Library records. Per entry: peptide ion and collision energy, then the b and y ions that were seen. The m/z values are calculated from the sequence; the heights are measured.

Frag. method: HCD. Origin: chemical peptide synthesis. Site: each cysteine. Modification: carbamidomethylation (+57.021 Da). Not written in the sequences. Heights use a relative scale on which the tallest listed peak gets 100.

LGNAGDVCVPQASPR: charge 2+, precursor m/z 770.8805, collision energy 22
(171.1128 1) [b2]
(175.1190 1) [y1]
(272.1717 14) [y2]
(285.1557 9) [b3]
(356.1928 13) [b4]
(359.2037 15) [y3]
(413.2143 3) [b5]
(430.2408 6) [y4]
(528.2413 11) [b6]
(558.2994 2) [y5]
(627.3097 10) [b7]
(628.8062 2) [y12(2+)]
(655.3522 100) [y6]
(685.8277 7) [y13(2+)]
(714.3384 5) [y14(2+)]
(754.4206 16) [y7]
(787.3403 5) [b8]
(886.4088 30) [b9]
(914.4512 49) [y8]
(1013.5197 18) [y9]
(1111.5200 2) [b11]
(1128.5466 11) [y10]
(1182.5571 7) [b12]
(1185.5681 25) [y11]
(1256.6052 6) [y12]
(1269.5892 4) [b13]

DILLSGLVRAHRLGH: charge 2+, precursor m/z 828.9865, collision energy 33
(156.0768 70) [y1]
(213.0982 13) [y2]
(229.1183 52) [b2]
(326.1823 10) [y3]
(342.2024 47) [b3]
(455.2864 6) [b4]
(473.2781 3) [y8(2+)]
(482.2834 9) [y4]
(558.3309 5) [y10(2+)]
(601.8469 7) [y11(2+)]
(619.3423 7) [y5]
(658.3889 7) [y12(2+)]
(666.3989 16) [b12(2+)]
(690.3794 13) [y6]
(712.4240 3) [b7]
(714.9310 9) [y13(2+)]
(722.9410 5) [b13(2+)]
(751.4517 21) [b14(2+)]
(771.4730 100) [y14(2+)]
(967.5935 6) [b9]
(1115.6544 4) [y10]
(1202.6865 4) [y11]

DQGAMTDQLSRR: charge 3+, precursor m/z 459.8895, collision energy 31
(175.1190 6) [y1]
(244.0928 10) [b2]
(266.1717 1) [y4(2+)]
(301.1143 3) [b3]
(330.2010 23) [y5(2+)]
(372.1514 1) [b4]
(387.7145 4) [y6(2+)]
(418.2521 1) [y3]
(438.2383 22) [y7(2+)]
(503.7585 24) [y8(2+)]
(531.3362 1) [y4]
(539.2771 13) [y9(2+)]
(567.7878 100) [y10(2+)]
(631.8171 1) [y11(2+)]
(659.3947 1) [y5]
(774.4217 1) [y6]
(875.4694 1) [y7]